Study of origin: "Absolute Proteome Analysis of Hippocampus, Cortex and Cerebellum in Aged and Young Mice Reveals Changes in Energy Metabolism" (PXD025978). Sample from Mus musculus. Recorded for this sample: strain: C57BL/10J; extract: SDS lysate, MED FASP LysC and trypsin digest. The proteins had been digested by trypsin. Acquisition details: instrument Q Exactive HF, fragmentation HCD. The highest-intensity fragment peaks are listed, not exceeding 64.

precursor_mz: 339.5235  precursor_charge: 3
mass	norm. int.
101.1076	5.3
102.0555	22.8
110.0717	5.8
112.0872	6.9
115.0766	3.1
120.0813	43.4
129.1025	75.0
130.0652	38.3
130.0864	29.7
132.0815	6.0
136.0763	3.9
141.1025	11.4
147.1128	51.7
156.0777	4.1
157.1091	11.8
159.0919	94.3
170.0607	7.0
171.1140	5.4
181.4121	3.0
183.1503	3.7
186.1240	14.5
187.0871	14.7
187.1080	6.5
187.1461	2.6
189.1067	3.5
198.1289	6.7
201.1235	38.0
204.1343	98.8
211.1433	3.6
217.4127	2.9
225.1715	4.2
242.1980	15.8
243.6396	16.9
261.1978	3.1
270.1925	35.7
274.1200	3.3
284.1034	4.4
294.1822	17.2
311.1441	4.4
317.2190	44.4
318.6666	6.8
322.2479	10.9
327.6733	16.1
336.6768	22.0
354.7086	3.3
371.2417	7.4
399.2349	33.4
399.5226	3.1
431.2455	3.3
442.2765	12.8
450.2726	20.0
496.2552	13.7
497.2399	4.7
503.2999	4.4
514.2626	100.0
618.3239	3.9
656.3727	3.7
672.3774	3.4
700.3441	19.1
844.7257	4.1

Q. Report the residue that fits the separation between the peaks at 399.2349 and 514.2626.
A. The two peaks differ by 115.0277; this matches aspartate (D), residue mass 115.0269.

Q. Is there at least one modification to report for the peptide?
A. No reportable modification.

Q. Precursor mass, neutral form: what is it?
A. Multiplying (m/z − 1.00728) by 3 gives a neutral mass of 1015.549 Da.

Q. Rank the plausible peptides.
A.
- RLEDWLGK - 0.99

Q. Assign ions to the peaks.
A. 147.11 y1 | 204.13 y2 | 317.22 y3 | 503.30 y4 | 618.32 y5 | 270.19 b2 | 399.23 b3 | 514.26 b4 | 700.34 b5 | 129.10 y1-H2O | 130.09 y1-NH3 | 186.12 y2-H2O | 187.11 y2-NH3 | 243.64 y4-NH3²⁺ | 496.26 b4-H2O | 497.24 b4-NH3 | 242.20 a2 | 371.24 a3 | 171.11 internal LG | 101.11 Imm-K | 102.06 Imm-E | 112.09 Imm-R-NH3 | 159.09 Imm-W

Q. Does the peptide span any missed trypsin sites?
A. The missed-cleavage count is 1, with no cut after R1.